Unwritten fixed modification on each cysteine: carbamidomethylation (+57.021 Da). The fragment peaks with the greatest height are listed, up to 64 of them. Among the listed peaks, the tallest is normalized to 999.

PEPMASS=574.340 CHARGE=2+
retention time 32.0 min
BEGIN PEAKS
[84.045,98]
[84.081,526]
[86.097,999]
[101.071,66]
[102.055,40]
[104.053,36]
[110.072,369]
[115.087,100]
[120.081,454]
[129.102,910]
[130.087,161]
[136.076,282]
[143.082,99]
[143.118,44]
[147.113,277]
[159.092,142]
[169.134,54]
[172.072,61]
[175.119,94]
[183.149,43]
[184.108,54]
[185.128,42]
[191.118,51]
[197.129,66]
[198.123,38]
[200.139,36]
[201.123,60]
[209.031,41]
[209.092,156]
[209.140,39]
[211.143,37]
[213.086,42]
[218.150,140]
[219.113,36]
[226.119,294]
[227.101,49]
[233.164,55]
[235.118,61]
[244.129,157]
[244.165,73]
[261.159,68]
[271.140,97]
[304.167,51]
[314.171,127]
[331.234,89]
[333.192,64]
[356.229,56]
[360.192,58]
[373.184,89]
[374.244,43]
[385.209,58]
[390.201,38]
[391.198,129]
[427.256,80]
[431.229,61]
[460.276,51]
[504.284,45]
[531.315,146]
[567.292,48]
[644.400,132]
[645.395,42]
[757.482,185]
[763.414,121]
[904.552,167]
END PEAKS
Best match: DKFLIAELAK
Posterior probability: 99%
Formula: C54H90N12O15; Share of listed intensity explained: 68%; Cleavages seen: 8 of 9; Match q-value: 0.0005; Protein's organism: Trichuris suis; Measured neutral mass: 1146.665 Da
Marked peaks:
immonium E-H2O: 84.045
immonium K-NH3: 84.081
immonium L/I: 86.097
immonium E: 102.055
immonium F: 120.081
y1-H2O: 129.102
y1-NH3: 130.087
y1: 147.113
internal IA: 185.128
y2-H2O: 200.139
y2-NH3: 201.123
y2: 218.150
b2-H2O: 226.119
b2-NH3: 227.101
internal FL-CO: 233.164
b2: 244.129
internal FL: 261.159
internal IAE: 314.171
y3: 331.234
b3-H2O: 373.184
internal FLI: 374.244
internal AELA: 385.209
b3: 391.198
internal LIAE: 427.256
y4: 460.276
b4: 504.284
y5: 531.315
y6: 644.400
y7: 757.482
y8: 904.552

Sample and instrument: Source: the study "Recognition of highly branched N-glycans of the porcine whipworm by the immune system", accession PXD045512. Species of origin: Trichuris suis. The digest was prepared with trypsin. The instrument was Q Exactive.